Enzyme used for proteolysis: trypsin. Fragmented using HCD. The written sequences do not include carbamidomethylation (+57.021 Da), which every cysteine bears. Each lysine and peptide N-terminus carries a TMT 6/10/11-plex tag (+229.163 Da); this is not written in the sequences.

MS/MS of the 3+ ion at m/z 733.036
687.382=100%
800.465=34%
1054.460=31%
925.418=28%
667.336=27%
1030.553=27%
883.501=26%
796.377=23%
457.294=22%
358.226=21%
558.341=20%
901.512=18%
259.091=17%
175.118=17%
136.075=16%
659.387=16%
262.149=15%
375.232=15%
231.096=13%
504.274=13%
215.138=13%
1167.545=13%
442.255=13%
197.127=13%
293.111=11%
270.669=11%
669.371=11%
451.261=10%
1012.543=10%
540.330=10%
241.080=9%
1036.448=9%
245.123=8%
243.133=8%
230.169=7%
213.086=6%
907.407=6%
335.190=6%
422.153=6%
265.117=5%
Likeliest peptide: QVTEITEIEEEYEISR
Match confidence: high
Alternative assignments: none found
Modifications: only the fixed ones; Chemical formula: C92[13C]4H154N21[15N]O36; Theoretical neutral mass: 2196.1001 Da; Matched intensity: 94%; Backbone bonds with an ion: 15 of 15; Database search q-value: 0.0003; Neutral mass: 2196.086 Da; Residues the ladder does not order: none
What each peak is: imm. Y (136.075), y1+ (175.118), internal IT-H2O (197.127), internal TE-H2O (213.086), internal IT (215.138), cleaved tag (230.169), internal TE (231.096), internal EE-H2O (241.080), internal EI (243.133), y2-NH3+ (245.123), internal EE (259.091), y2+ (262.149), internal EY-CO (265.117), internal EY (293.111), b1+ (358.226), y3+ (375.232), internal EEY (422.153), b2+ (457.294), y4+ (504.274), b3-H2O+ (540.330), b3+ (558.341), a4+ (659.387), y5+ (667.336), b4-H2O+ (669.371), b4+ (687.382), y6+ (796.377), b5+ (800.465), b6-H2O+ (883.501), b6+ (901.512), y7-H2O+ (907.407), y7+ (925.418), b7-H2O+ (1012.543), b7+ (1030.553), y8-H2O+ (1036.448), y8+ (1054.460), y9+ (1167.545)